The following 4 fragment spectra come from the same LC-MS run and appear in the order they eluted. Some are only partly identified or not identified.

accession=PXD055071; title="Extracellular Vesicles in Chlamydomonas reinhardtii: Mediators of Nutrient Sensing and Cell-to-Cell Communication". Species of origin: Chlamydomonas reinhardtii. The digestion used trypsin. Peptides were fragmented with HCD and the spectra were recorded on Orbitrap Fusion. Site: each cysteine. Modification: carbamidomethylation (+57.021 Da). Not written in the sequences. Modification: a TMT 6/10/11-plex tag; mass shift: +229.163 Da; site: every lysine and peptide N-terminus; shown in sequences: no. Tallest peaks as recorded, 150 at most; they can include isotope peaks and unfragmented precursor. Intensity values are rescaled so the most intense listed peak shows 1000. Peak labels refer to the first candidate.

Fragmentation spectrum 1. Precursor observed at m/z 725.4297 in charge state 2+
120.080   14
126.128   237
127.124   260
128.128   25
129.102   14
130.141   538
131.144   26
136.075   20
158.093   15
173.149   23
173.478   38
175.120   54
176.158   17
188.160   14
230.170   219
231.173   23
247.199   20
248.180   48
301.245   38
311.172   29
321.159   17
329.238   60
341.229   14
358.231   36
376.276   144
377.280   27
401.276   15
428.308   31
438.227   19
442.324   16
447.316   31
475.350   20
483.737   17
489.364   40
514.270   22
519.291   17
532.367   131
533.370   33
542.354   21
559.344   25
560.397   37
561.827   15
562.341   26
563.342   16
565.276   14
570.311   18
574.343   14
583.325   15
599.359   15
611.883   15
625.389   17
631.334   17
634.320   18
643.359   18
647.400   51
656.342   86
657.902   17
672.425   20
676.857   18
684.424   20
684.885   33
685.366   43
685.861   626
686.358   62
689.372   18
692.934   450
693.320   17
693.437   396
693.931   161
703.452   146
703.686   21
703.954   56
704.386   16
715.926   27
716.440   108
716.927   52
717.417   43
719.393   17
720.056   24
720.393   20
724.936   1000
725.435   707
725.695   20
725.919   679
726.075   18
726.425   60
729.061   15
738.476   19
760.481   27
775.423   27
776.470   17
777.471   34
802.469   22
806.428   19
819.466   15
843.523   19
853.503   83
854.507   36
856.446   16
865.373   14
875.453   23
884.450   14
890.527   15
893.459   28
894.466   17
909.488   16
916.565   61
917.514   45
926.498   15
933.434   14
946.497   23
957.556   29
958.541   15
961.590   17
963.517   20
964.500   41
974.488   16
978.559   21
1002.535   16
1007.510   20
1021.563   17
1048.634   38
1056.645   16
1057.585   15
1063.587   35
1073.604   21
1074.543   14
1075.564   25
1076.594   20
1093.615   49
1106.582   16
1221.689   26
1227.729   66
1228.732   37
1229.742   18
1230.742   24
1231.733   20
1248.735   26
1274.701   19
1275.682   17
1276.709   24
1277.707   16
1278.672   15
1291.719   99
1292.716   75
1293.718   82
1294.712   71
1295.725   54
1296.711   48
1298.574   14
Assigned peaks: y1 376.276, y2 475.350, y3 532.367, y4 647.400, y5 760.481, y7 1021.563, b1 329.238, b2 428.308, b3 542.354, b4 689.372, b5 802.469, b6 917.514, b8 1073.604, y6-CH4SO 843.523, y7-CH4SO 957.556, b4-CH4SO 625.389, b5-CH4SO 738.476, b6-CH4SO 853.503, a1 301.245, prec-CH4SO^2 692.934, prec-H2O^2 715.926, prec^2 724.936, tag ion 230.170, reporter ion 126.128, reporter ion 127.124, reporter ion 128.128, reporter ion 130.141, reporter ion 131.144, tag ion 13C 231.173, y1 13C 377.280, y3 13C 533.370, prec-CH4SO^2 13C 693.437, prec^2 13C 725.435, b6-CH4SO 13C 854.507
Rank 1: VVNM(ox)LDGVK as its M+1 isotope
Estimated confidence: fair
Lower-ranked matches: none close

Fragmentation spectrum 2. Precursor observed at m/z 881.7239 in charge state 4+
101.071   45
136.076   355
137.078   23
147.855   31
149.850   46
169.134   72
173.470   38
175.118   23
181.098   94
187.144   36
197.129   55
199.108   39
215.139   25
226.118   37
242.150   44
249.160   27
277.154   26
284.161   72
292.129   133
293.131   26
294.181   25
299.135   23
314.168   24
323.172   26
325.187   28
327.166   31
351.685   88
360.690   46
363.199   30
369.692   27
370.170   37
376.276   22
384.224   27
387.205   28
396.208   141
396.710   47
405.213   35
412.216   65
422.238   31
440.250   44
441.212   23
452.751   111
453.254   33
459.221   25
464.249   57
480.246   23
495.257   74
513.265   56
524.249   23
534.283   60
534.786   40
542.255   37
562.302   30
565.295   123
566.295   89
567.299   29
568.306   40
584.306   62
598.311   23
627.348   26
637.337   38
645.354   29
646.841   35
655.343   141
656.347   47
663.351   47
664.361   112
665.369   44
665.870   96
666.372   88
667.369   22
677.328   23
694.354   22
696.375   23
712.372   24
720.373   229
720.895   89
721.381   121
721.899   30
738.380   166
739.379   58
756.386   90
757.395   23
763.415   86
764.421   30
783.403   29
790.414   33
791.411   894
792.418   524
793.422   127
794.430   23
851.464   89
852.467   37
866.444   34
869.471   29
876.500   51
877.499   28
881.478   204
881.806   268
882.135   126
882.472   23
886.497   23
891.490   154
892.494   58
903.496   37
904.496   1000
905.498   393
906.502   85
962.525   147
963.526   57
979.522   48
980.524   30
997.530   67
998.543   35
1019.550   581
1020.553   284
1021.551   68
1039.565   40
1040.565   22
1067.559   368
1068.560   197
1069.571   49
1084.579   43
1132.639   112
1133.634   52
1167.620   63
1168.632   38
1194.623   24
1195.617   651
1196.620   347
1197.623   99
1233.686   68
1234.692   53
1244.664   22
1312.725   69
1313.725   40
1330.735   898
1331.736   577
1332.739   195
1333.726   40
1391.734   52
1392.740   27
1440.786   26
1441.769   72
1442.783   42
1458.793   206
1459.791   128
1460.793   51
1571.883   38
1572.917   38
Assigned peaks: y1 175.118, y3 363.199, y4 464.249, y5 565.295, y6 664.361, y8 891.490, y9 962.525, y10 1019.550, y11 1132.639, y12 1233.686, y13 1330.735, y13^2 665.870, y14 1458.793, y15 1571.883, b4 562.302, b5 663.351, b6 720.373, b7 791.411, b8 904.496, b9 1067.559, b10 1195.617, b12 1391.734, y13-H2O 1312.725, y14-H2O 1440.786, y14-NH3 1441.769, y14-H2O^2 720.895, a7 763.415, a8 876.500, a9 1039.565, a10 1167.620, PV-CO internal 169.134, PT-H2O internal 181.098, TI-CO internal 187.144, PV internal 197.129, PT internal 199.108, TI internal 215.139, QP internal 226.118, IQ internal 242.150, LY-CO internal 249.160, LY internal 277.154, PVS internal 284.161, YQ internal 292.129, QPV internal 325.187, QPT internal 327.166, LYQ internal 405.213, TIQP internal 440.250, PVSGAT internal 513.265, Imm-Q 101.071, Imm-Y 136.076, Imm-Y 13C 137.078, YQ internal 13C 293.131, y5 13C 566.295, y5 13C2 567.299, y6 13C 665.369, y13^2 13C 666.372, b6 13C 721.381, a7 13C 764.421, b7 13C 792.418, b7 13C2 793.422, b7 13C3 794.430, a8 13C 877.499, y8 13C 892.494, b8 13C 905.498, b8 13C2 906.502, y9 13C 963.526, y10 13C 1020.553, y10 13C2 1021.551, a9 13C 1040.565, b9 13C 1068.560, b9 13C2 1069.571, y11 13C 1133.634, a10 13C 1168.632, b10 13C 1196.620, b10 13C2 1197.623, y12 13C 1234.692, y13-H2O 13C 1313.725, y13 13C 1331.736, y13 13C2 1332.739, b12 13C 1392.740, y14-NH3 13C 1442.783, y14 13C 1459.791, y14 13C2 1460.793
Rank 1: GTSSTGALYQPVSGATAATIQPTIGAVQVTTSTR as its M+2 isotope
Estimated confidence: firm
Lower-ranked matches: none close
Molecular formula: C148[13C]4H254N41[15N]O53
Bond coverage: 21 of 33

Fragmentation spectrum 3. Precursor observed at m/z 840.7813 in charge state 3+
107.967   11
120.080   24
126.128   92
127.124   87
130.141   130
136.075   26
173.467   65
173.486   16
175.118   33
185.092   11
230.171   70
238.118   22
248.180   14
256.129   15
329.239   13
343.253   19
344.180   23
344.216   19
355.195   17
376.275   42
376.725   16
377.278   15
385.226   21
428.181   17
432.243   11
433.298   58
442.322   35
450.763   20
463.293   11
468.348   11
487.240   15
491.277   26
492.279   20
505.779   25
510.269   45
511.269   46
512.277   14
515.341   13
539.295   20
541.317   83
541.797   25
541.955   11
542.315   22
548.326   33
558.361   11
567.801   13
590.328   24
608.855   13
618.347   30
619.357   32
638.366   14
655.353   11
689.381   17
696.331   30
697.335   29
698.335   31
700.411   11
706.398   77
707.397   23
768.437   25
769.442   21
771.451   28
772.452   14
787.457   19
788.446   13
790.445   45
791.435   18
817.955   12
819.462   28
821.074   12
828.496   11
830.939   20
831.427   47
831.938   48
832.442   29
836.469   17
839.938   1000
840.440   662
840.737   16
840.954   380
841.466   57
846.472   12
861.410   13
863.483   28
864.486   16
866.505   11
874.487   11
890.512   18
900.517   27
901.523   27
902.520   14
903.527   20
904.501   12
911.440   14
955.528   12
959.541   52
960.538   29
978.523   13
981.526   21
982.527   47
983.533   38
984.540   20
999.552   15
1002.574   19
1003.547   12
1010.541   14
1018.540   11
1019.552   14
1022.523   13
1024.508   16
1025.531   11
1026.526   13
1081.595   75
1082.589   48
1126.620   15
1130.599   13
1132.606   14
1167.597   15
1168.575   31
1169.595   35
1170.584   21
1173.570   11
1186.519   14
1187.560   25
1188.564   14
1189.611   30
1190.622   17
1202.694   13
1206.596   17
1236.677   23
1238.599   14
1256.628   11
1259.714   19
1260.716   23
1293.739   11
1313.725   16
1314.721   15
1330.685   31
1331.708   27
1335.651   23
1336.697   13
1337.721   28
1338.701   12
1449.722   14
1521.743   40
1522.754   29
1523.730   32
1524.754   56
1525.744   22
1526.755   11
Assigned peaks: y1 175.118, y6 590.328, y7 689.381, y8 790.445, y9 903.527, y10 1018.540, y11 1132.606, y13 1330.685, b1 343.253, b2 442.322, b5 787.457, b9 1189.611, prec^3 840.440, tag ion 230.171, reporter ion 126.128, reporter ion 127.124, reporter ion 130.141, y10 13C 1019.552, b9 13C 1190.622
Rank 1: LVPTM(ox)LSSDPTNDITVGSASLR as its M+1 isotope
Estimated confidence: good
Lower-ranked matches: none close
Molecular formula: C104[13C]4H184N27[15N]O38S
Bond coverage: 11 of 21
From protein: Peptidase M11 gametolysin domain-containing protein (CHLRE_03g170850v5, A0A2K3DX32)

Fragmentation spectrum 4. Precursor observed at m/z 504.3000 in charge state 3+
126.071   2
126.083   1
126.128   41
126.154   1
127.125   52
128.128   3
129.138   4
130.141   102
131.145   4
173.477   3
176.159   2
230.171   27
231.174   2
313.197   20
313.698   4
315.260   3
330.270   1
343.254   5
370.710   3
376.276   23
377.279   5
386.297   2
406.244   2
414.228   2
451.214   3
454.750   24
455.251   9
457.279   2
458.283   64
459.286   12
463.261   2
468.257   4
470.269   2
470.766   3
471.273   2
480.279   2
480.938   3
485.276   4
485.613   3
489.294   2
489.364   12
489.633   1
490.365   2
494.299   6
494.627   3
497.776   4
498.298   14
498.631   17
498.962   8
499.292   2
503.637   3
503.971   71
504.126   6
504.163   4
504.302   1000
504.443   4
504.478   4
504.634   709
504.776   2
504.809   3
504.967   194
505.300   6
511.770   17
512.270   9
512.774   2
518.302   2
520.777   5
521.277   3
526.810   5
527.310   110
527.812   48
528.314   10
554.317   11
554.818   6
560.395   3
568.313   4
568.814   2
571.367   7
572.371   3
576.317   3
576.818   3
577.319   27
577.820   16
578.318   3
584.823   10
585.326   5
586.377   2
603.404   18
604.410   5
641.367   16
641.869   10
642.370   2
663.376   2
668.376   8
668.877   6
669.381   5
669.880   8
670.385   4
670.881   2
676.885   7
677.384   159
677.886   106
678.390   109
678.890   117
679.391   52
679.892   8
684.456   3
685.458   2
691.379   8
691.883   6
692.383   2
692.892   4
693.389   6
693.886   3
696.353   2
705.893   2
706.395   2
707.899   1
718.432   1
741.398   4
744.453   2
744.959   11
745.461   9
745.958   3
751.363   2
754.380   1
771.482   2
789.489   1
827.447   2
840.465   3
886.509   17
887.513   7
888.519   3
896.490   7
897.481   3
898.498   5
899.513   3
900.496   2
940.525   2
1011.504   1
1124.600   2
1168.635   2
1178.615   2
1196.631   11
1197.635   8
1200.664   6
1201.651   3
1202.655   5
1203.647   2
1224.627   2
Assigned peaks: y1 376.276, y2 489.364, y3 603.404, y4^2 370.710, y5 827.447, y5^2 414.228, y6 940.525, y6^2 470.766, y7^2 527.310, y8 1168.635, y8^2 584.823, b1 343.254, b2 458.283, b3 571.367, b4 684.456, b5 771.482, y3-NH3 586.377, y7-H2O^2 518.302, y8-NH3^2 576.317, a1 315.260, prec-H2O^3 498.298, prec-NH3^3 498.631, prec^3 504.302, ILSD(na) internal 451.214, tag ion 230.171, reporter ion 126.128, reporter ion 127.125, reporter ion 128.128, reporter ion 129.138, reporter ion 130.141, reporter ion 131.145, tag ion 13C 231.174, y1 13C 377.279, b2 13C 459.286, y2 13C 490.365, prec-NH3^3 13C 498.962, prec-NH3^3 13C2 499.292, prec^3 13C 504.634, prec^3 13C2 504.967, prec^3 13C3 505.300, y7^2 13C 527.812, y7^2 13C2 528.314, b3 13C 572.371, y8-NH3^2 13C 576.818, y8^2 13C 585.326, y3 13C 604.410, b4 13C 685.458
Rank 1: LDILSDNIK plus a sodium ion in place of a proton (+21.982 Da), site not determined
Estimated confidence: good
Lower-ranked matches: none close
From protein: Hydroxyproline-rich cell wall protein (CHLRE_16g693600v5, A0A2K3CSD7)